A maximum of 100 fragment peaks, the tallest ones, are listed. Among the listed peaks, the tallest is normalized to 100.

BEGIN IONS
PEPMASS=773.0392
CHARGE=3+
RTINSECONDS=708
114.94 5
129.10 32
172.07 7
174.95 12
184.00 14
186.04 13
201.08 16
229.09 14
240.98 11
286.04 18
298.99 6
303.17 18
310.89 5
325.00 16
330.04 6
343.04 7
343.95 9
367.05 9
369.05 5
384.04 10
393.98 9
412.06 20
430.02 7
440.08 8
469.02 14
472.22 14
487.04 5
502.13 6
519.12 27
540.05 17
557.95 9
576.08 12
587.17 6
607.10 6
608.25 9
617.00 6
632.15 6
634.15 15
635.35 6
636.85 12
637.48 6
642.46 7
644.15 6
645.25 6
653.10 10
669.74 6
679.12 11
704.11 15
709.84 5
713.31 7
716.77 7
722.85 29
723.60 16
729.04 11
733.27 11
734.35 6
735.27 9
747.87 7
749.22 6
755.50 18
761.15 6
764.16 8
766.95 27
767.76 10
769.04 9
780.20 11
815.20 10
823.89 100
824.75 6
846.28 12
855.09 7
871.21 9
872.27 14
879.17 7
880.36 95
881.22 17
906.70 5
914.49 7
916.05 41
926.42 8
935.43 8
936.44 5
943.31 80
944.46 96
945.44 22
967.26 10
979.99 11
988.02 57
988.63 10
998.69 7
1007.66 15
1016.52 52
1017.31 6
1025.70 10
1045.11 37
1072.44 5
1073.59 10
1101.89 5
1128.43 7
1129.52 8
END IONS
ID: GGGGGGSGALSDGDGSGKPLVDSEKR
Confidence: very strong
PTMs: none; Monoisotopic mass: 2316.0942 Da; Precursor error: +0.7 ppm; Bonds covered: 21 of 25; From protein: Activator protein 4 (crp, Q9V406); Position in protein: 70-95; Precursor neutral mass: 2316.096 Da; Order not fixed by the main ion series: G13-D14, G17-K18, S23-E24
Assigned peaks: 114.94 [b2]; 174.95 [y1]; 229.09 [b4]; 286.04 [b5 or y2-NH3]; 303.17 [y2]; 325.00 [b6-H2O]; 343.04 [b6]; 367.05 [y6 2+]; 412.06 [b7-H2O]; 430.02 [b7]; 469.02 [b8-H2O]; 472.22 [y8 2+]; 487.04 [b8]; 502.13 [y4-NH3]; 519.12 [y4]; 540.05 [b9-H2O]; 557.95 [b9]; 608.25 [y11 2+]; 634.15 [y5]; 635.35 [y5 isotope]; 636.85 [y12 2+]; 653.10 [b10-H2O or y20-H2O 3+]; 722.85 [y14 2+]; 733.27 [y6]; 734.35 [y6 isotope]; 766.95 [precursor-H2O 3+]; 780.20 [y15 2+]; 823.89 [y16 2+]; 846.28 [y7]; 880.36 [y17 2+]; 916.05 [y18 2+]; 926.42 [y8-NH3]; 943.31 [y8 or b23 2+]; 944.46 [y19 2+]; 988.02 [y20 2+]; 1016.52 [y21 2+]; 1045.11 [y22 2+]; 1073.59 [y23 2+]; 1101.89 [y24 2+]; 1128.43 [y10]

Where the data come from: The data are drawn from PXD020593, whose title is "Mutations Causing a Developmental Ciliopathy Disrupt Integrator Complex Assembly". The study covers Drosophila melanogaster and Homo sapiens. Sample details: strain: S2. The digest was prepared with trypsin. What were the spectra measured on? Orbitrap Fusion. MS2 resolution: low (0.5 m/z tolerance).